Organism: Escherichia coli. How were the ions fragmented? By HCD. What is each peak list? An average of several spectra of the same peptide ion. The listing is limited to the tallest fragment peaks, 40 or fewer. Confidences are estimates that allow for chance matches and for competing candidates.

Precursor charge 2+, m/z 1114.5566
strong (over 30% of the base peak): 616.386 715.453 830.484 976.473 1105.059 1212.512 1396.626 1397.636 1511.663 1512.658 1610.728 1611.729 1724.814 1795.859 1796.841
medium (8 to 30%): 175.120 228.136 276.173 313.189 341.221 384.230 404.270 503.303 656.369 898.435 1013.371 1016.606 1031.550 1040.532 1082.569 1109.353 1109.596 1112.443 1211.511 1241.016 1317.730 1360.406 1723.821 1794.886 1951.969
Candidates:
1. FKGVALVDGKVVCEATMMCAR (fairly confident)
Modifications: none; Elemental formula: C95H162N26O27S4; Calculated monoisotopic mass: 2227.0986 Da; Bonds covered: 6 of 20; Source protein: 3-hydroxyacyl-[acyl-carrier-protein] dehydratase FabZ (fabZ, P0A6Q6); Species: Escherichia coli
What each peak is:
y1: 175.12
b2: 276.17
b5: 503.30
b6: 616.39
b7: 715.45
b8: 830.48